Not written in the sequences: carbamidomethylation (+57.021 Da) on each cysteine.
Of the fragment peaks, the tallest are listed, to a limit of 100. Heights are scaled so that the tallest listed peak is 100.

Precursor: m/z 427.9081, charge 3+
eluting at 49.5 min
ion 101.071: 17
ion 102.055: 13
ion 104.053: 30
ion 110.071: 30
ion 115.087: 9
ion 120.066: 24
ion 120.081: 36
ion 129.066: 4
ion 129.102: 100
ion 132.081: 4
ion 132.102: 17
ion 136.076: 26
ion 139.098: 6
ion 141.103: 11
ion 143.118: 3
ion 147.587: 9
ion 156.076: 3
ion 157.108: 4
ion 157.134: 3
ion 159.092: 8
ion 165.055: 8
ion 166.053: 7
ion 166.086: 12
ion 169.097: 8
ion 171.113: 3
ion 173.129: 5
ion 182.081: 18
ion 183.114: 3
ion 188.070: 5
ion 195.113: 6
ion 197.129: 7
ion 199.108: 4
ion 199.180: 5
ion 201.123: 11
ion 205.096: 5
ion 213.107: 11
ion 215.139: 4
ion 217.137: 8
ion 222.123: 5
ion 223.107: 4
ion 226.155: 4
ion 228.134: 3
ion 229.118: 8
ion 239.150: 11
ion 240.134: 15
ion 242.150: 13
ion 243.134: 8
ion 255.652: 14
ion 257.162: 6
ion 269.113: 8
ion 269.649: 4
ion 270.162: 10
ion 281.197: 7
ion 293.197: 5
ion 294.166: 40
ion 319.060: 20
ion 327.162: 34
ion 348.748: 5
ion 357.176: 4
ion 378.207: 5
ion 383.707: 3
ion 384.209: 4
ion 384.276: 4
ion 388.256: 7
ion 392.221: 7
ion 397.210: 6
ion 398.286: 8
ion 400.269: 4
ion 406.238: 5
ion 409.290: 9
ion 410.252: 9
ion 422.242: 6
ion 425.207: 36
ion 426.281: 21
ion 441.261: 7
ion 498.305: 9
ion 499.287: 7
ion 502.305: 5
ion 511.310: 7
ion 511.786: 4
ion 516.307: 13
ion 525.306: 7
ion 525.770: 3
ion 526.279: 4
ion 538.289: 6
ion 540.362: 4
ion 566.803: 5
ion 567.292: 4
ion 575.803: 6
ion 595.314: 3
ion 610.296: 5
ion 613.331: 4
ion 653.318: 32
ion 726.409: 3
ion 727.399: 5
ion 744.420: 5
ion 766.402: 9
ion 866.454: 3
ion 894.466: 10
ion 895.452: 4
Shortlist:
1) RHMLDLQKQL, probability 0.99
Mods: none
Formula: C55H96N18O15S
Theoretical neutral mass: 1280.7023 Da
Explained intensity: 37%
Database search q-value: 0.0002
Taxon: Homo sapiens
Measured neutral mass: 1280.702 Da
Assigned peaks:
b_2: 294.166
b_3: 425.207
b_5(2+): 327.162
b_5: 653.318
Imm-M: 104.053
Imm-H: 110.071
y_1: 132.102
Imm-Q: 101.071
y_2-H2O: 242.150
y_4: 516.307
b_3(2+): 213.107
b_7: 894.466
b_6: 766.402
y_4-H2O: 498.305
b_2(2+): 147.587
y_2-NH3: 243.134
y_4-NH3: 499.287
y_3: 388.256
a_3: 397.210
b_4: 538.289
b_9-H2O(2+): 566.803
y_6-NH3: 727.399
y_6: 744.420
b_4(2+): 269.649
b_8(2+): 511.786
b_9-NH3(2+): 567.292
DLQ internal: 357.176
y_6-H2O: 726.409
b_6(2+): 383.707

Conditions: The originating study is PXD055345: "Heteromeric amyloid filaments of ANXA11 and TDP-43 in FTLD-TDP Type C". The material is from Homo sapiens. Conditions of this sample: material: prefrontal cortex, sarkosyl-insoluble filament extract; clinical group: FTLD-TDP type C; extract: sarkosyl-insoluble, chymotrypsin digest; fraction: 4. Peptides were generated by digestion with chymotrypsin. Spectra were acquired by HCD fragmentation; the instrument was Q Exactive Plus.